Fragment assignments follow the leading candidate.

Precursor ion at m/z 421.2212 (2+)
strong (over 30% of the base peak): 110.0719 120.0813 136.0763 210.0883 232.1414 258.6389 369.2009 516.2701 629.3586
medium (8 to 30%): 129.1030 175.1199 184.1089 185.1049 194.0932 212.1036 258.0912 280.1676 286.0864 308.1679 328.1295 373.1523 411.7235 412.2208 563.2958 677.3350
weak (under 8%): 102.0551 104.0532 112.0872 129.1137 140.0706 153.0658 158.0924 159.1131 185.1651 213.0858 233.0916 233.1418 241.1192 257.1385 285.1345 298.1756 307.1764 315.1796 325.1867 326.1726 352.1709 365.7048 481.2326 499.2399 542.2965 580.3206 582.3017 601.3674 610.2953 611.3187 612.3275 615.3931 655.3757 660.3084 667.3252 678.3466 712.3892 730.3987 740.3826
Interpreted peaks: 110.0719 is imm H; 112.0872 is imm R-NH3; 120.0813 is imm F; 129.1137 is imm R; 158.0924 is y1-NH3+; 175.1199 is y1+; 213.0858 is b2+; 232.1414 is y2+; 257.1385 is int(FH-CO); 258.6389 is y4++; 285.1345 is int(FH); 298.1756 is a3+; 315.1796 is y5++; 326.1726 is b3+; 352.1709 is y3-NH3+; 365.7048 is y6++; 369.2009 is y3+; 499.2399 is y4-NH3+; 516.2701 is y4+; 582.3017 is a5+; 610.2953 is b5+; 612.3275 is y5-NH3+; 629.3586 is y5+; 667.3252 is b6+; 712.3892 is y6-H2O+; 730.3987 is y6+
Candidates, best first:
- [Gln->pyro-Glu]-QTIFHGR | near certain, 99%
PTMs: cyclisation to pyroglutamate on the N-terminus
Mass error: +4.3 ppm
Protein: Aspartate carbamoyltransferase (DEACI_0289, A0A8S0Y0B3)
Organism: Acididesulfobacillus acetoxydans
Observed mass: 840.428 Da

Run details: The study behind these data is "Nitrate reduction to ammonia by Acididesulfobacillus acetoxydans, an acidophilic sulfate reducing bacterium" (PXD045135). Derived from Acididesulfobacillus acetoxydans. Sample conditions: strain: DSM 29876; material: cells; medium: anoxic basal medium with glycerol and yeast extract; time: mid-exponential phase; treatment: nitrate as electron acceptor (20 mM nitrate). Cleavage enzyme: trypsin. Mass spectrometer Orbitrap Exploris 480, fragmentation HCD.